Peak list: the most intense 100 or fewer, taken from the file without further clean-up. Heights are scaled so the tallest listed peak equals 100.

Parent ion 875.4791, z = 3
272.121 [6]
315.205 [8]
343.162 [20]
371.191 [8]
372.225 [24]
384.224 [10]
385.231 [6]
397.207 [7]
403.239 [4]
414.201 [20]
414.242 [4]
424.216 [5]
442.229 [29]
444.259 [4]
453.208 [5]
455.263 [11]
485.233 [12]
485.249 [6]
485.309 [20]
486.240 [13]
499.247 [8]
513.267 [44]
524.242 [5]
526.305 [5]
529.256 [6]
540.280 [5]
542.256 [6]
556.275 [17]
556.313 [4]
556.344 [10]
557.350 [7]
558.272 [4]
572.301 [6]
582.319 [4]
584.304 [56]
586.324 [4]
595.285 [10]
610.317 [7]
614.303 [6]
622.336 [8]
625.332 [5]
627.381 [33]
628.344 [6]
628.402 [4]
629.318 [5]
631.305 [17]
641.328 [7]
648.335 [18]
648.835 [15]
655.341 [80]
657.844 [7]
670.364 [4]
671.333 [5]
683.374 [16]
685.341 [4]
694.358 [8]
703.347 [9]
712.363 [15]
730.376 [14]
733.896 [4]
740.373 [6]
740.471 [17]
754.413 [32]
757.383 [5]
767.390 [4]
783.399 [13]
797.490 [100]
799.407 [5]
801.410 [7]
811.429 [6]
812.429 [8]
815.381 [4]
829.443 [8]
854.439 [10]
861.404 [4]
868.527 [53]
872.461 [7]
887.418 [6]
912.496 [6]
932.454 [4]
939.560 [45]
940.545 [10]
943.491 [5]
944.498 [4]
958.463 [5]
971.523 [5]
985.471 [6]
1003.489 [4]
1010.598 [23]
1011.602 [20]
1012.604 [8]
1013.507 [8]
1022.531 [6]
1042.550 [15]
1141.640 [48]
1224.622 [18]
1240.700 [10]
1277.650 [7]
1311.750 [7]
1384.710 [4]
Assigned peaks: y3 315.205 | y4 372.225 | y5 485.309 | y6 556.344 | y7 627.381 | y8 740.471 | y9 797.490 | y10 868.527 | y11 939.560 | y12 1010.598 | y13 1141.640 | y14 1240.700 | y15 1311.750 | b3 272.121 | b4 343.162 | b5 442.229 | b6 513.267 | b7 584.304 | b8 655.341 | b9 754.413 | b10 811.429 | b17 1384.710 | y16-NH3²⁺ 683.374 | y17-NH3²⁺ 733.896 | b5-H2O 424.216 | b13-H2O 1022.531 | b15-H2O 1224.622 | a7 556.313 | internal AEAV 371.191 | y6 isotope 557.350 | y12 isotope 1011.602 | y12 2nd isotope 1012.604
Sequence: AAEAVAAAVGTGATTAAVMAAAGIAAIGPAK
Match confidence: near certain, 99%
Modifications: none; Error: +5.8 ppm; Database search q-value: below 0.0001; Protein: Microtubule-associated protein 1B (MAP1B, P46821); Organism: Homo sapiens; Neutral mass: 2623.415 Da; Order not fixed by the main ion series: A1-E3, T11-A16, P29-K31

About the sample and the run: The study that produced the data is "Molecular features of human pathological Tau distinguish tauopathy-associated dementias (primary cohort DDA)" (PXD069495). organism=Homo sapiens. Recorded for this sample: material: cerebral cortex; clinical group: Alzheimer disease; extract: sarkosyl-insoluble fraction. The proteins were cleaved with trypsin. The measurements were made on timsTOF Pro.